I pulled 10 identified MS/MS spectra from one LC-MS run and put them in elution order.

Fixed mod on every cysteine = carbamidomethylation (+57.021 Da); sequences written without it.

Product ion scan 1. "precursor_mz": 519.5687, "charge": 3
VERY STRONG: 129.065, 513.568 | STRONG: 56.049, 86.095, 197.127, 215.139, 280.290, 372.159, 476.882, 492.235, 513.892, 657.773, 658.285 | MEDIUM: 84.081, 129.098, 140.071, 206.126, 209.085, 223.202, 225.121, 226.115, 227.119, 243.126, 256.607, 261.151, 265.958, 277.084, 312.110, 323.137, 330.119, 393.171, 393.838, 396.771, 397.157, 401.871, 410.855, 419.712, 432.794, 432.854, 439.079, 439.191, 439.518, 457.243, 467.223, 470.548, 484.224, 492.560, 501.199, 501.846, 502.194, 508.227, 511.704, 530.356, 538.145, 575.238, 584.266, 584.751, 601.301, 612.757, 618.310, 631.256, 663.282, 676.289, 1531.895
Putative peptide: EIM[Oxidation]EAEGYNKDNK
Confidence: 99%
PTMs: oxidation on M3 | Calculated monoisotopic mass: 1555.6824 Da | Measured neutral mass: 1555.684 Da
Identified fragments: 513.568 [precursor-H2O+++], 86.095 [L/I immonium], 657.773 [y11++], 215.139 [a2], 513.892 [precursor-NH3+++], 372.159 [b3-H2O], 419.712 [y7++], 84.081 [K-NH3 immonium], 225.121 [b2-H2O], 501.199 [b4-H2O], 584.266 [y10++], 601.301 [y5-NH3], 261.151 [y2], 618.310 [y5], 484.224 [y8++]

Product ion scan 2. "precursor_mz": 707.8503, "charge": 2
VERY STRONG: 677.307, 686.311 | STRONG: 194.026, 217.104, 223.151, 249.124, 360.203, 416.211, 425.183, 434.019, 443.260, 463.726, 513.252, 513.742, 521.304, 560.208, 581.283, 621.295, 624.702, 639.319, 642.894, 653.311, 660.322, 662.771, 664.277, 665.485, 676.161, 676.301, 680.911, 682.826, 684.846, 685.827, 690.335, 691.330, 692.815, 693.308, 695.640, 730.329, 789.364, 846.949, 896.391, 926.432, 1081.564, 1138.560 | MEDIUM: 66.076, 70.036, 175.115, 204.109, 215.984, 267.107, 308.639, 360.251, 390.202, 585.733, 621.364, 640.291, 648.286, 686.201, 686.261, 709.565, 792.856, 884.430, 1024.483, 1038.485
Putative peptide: FEIVHEEATPSR
Confidence: 90%
PTMs: none | Calculated monoisotopic mass: 1413.6888 Da | Measured neutral mass: 1413.686 Da
Identified fragments: 513.252 [y9++], 789.364 [y7], 249.124 [a2], 660.322 [y6], 463.726 [y8++], 926.432 [y8], 884.430 [b7], 1038.485 [b9-H2O], 390.202 [b3]

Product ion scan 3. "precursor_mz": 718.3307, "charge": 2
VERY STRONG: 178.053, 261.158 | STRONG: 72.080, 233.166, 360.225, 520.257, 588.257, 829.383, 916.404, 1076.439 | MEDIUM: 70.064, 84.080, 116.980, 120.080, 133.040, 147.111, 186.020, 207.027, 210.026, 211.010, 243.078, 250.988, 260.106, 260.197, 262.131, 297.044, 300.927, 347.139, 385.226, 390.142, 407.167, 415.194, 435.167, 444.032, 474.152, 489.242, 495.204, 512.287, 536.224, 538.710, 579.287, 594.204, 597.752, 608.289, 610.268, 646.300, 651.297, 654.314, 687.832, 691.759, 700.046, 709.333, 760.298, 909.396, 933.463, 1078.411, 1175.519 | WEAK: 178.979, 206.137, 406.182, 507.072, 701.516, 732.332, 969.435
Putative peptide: LFVCSPNEEANR
Confidence: 90%
PTMs: only the fixed ones | Calculated monoisotopic mass: 1434.6562 Da | Measured neutral mass: 1434.647 Da
Identified fragments: 261.158 [b2], 916.404 [y8], 588.257 [y10++], 233.166 [a2], 1076.439 [y9], 829.383 [y7], 72.080 [V immonium], 360.225 [b3], 520.257 [b4], 489.242 [y4], 120.080 [F immonium], 347.139 [internal VCS], 1175.519 [y10], 70.064 [P immonium], 260.106 [internal VC], 709.333 [precursor-H2O++], 415.194 [y7++], 406.182 [y7-H2O++], 732.332 [y6]

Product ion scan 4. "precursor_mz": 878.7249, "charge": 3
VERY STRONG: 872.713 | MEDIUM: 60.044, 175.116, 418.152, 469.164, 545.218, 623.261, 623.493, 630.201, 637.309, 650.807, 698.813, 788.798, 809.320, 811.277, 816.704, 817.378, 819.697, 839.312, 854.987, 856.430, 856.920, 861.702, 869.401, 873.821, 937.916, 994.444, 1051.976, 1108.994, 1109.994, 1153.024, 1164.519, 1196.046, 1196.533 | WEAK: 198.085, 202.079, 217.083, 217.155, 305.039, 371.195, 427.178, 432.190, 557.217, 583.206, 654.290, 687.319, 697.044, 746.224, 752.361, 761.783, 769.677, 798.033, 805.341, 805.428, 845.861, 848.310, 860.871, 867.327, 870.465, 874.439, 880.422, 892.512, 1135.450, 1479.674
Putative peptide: EGGSSNDIDTWTAHHYTQESAATR
Confidence: 90%
PTMs: none | Calculated monoisotopic mass: 2633.1378 Da | Measured neutral mass: 2633.153 Da
Identified fragments: 872.713 [precursor-H2O+++], 650.807 [y11++], 994.444 [y17++], 60.044 [S immonium], 630.201 [b7-NH3], 175.116 [y1], 1196.046 [y21++], 937.916 [y16++], 1051.976 [y18++], 1108.994 [y19++], 418.152 [b5], 880.422 [y15++], 202.079 [internal GGS], 1135.450 [b21-H2O++]

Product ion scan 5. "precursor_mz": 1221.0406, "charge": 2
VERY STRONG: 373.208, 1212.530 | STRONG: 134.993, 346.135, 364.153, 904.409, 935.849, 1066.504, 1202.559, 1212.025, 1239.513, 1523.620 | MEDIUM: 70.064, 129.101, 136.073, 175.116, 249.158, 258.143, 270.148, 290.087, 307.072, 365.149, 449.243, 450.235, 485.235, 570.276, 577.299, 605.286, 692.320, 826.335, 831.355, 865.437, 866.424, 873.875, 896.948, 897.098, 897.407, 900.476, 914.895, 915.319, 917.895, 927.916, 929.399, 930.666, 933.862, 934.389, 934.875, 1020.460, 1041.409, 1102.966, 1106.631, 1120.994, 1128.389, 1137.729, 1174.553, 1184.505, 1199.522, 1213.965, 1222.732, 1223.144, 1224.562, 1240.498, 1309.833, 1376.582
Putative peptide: EAYLQQNAFHPTDTYCEPEK
Confidence: 90%
PTMs: only the fixed ones | Calculated monoisotopic mass: 2440.0641 Da | Measured neutral mass: 2440.067 Da
Identified fragments: 1212.530 [precursor-NH3++], 373.208 [y3], 1202.559 [b10], 1239.513 [y10], 1212.025 [precursor-H2O++], 364.153 [b3], 346.135 [b3-H2O], 1523.620 [y12], 577.299 [a5], 70.064 [P immonium], 136.073 [Y immonium], 1041.409 [y8], 692.320 [b12-NH3++], 1174.553 [a10], 1120.994 [y18++], 1376.582 [y11], 258.143 [y2-H2O], 605.286 [b5], 129.101 [y1-H2O]

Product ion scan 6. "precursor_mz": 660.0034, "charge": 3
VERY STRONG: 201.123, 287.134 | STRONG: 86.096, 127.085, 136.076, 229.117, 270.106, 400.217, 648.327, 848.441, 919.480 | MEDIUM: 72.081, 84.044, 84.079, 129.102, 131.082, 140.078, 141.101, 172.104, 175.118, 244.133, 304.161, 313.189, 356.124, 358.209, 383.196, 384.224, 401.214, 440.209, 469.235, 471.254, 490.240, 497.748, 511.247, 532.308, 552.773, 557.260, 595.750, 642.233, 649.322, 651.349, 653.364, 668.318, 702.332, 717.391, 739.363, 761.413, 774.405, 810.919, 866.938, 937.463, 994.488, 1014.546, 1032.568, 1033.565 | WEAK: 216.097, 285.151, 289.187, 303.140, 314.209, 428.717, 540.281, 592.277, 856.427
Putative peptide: DIEGATVAVQGYGNAGSVAAK
Confidence: 90%
PTMs: none | Calculated monoisotopic mass: 1976.9803 Da | Measured neutral mass: 1976.988 Da
Identified fragments: 201.123 [a2], 229.117 [b2], 919.480 [y10-H2O], 86.096 [L/I immonium], 136.076 [Y immonium], 774.405 [y9], 994.488 [y11], 72.081 [V immonium], 937.463 [y10], 497.748 [y11++], 532.308 [y6], 668.318 [b7-H2O], 469.235 [y10++], 866.938 [y19-NH3++], 552.773 [y12-H2O++], 84.079 [K-NH3 immonium], 717.391 [y8], 129.102 [y1-H2O], 84.044 [E-H2O immonium], 810.919 [y18++], 739.363 [b8-H2O], 285.151 [internal VQG], 216.097 [internal AGS], 289.187 [y3], 856.427 [b9]

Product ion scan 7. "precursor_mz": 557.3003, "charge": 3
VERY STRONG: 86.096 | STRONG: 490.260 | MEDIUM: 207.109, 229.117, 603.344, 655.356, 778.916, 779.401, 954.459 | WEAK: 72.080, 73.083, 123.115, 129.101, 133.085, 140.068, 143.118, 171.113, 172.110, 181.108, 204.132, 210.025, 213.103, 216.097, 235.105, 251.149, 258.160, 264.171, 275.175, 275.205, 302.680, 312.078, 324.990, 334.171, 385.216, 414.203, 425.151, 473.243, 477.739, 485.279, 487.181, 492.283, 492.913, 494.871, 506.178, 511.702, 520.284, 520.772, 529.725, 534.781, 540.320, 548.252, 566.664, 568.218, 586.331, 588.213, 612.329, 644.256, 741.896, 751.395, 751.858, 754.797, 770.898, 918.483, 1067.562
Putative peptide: LGYLHAPSDLISQAGK
Confidence: 99%
PTMs: none | Calculated monoisotopic mass: 1668.8835 Da | Measured neutral mass: 1668.879 Da
Identified fragments: 86.096 [L/I immonium], 490.260 [y5], 603.344 [y6], 778.916 [y15++], 954.459 [b9], 229.117 [internal DL], 655.356 [b6], 534.781 [y11-H2O++], 1067.562 [b10], 275.175 [y3], 204.132 [y2], 129.101 [y1-H2O], 216.097 [internal SQ], 385.216 [y4-H2O], 171.113 [b2], 477.739 [b9++], 473.243 [y5-NH3], 612.329 [y12++], 334.171 [b3], 143.118 [a2], 741.896 [y14-NH3++], 918.483 [y9], 251.149 [internal LH]

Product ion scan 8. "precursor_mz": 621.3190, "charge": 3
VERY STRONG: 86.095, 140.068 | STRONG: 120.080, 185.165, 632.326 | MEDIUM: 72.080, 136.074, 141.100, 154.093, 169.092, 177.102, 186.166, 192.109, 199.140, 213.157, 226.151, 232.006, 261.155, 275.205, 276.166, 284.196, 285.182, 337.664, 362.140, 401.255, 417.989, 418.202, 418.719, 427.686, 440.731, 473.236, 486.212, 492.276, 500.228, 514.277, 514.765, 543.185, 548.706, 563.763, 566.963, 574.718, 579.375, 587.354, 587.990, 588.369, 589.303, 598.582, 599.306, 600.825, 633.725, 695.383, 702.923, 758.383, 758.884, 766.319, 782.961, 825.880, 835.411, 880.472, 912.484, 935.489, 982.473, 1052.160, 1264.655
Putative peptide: VIADEAPALFVM[Oxidation]NQATR
Confidence: 90%
PTMs: oxidation on M12 | Calculated monoisotopic mass: 1860.9404 Da | Measured neutral mass: 1860.935 Da
Identified fragments: 86.095 [L/I immonium], 185.165 [a2], 120.080 [F immonium], 632.326 [y11++], 213.157 [b2], 72.080 [V immonium], 589.303 [y5], 276.166 [y2], 418.202 [y7++], 186.166 [a2 iso1], 284.196 [b3], 880.472 [b9], 982.473 [y8], 835.411 [y7], 599.306 [b6]

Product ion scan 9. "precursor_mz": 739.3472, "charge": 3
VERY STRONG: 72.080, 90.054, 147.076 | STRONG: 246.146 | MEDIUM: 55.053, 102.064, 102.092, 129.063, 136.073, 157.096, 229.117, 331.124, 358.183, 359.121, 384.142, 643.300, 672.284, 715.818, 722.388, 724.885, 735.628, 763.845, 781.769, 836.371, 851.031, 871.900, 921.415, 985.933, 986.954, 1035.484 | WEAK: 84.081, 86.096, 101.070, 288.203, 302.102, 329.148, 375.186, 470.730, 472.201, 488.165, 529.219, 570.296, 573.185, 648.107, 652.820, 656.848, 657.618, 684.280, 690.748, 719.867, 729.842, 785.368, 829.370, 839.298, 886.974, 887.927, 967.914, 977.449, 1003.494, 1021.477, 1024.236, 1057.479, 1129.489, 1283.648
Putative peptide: GGDELAELGELDEREEVEVGA
Confidence: 90%
PTMs: none | Calculated monoisotopic mass: 2215.0128 Da | Measured neutral mass: 2215.020 Da
Identified fragments: 72.080 [V immonium], 147.076 [y2], 90.054 [y1], 246.146 [y3], 985.933 [b18++], 921.415 [b17++], 157.096 [internal VG], 359.121 [b4], 331.124 [a4], 1035.484 [b19++], 871.900 [b16++], 229.117 [internal LD], 672.284 [b7], 785.368 [b8], 86.096 [L/I immonium], 375.186 [y4], 472.201 [b5], 977.449 [b18-NH3++]

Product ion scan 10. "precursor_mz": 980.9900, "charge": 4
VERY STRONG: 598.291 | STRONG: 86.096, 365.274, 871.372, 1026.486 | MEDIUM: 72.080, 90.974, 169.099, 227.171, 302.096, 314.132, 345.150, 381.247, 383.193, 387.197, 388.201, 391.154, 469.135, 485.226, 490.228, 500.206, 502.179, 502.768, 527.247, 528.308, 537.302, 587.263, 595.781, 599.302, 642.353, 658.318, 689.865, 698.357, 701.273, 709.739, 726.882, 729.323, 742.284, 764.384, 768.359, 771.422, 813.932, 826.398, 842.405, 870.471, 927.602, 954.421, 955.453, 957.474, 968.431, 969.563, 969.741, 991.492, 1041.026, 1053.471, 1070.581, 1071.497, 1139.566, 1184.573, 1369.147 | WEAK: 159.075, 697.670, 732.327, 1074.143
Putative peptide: DADAEQAGITVLPAVGFDAVPTDCLAAILAEEVPNPDR
Confidence: 90%
PTMs: only the fixed ones | Calculated monoisotopic mass: 3919.9150 Da | Measured neutral mass: 3919.931 Da
Identified fragments: 598.291 [y5], 86.096 [L/I immonium], 1026.486 [y9], 871.372 [b9], 72.080 [V immonium], 701.273 [b7], 826.398 [y7], 955.453 [y8], 1071.497 [b11], 302.096 [b3], 383.193 [internal DAVP], 381.247 [internal VLPA], 1139.566 [y10], 1184.573 [b12], 387.197 [y3], 314.132 [internal PTD], 1053.471 [b11-H2O], 502.179 [b5], 954.421 [b10-H2O], 159.075 [a2]

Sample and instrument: The origin of the sample is Haloferax mediterranei ATCC 33500. Sample details: strain: R-4 (ATCC 33500); material: membrane fraction (detergent micelles); genotype: wild type; treatment: anaerobic with 50 mM nitrate (denitrifying); time: 6 days anaerobic incubation; medium: 20% salt water with 0.5% yeast extract; extract: Triton X-100 solubilised membrane proteins; method: reversed-phase peptide LC, positive ESI QTOF, Auto MS/MS. Proteolysis was carried out with trypsin. MS2 fragmentation method: CID.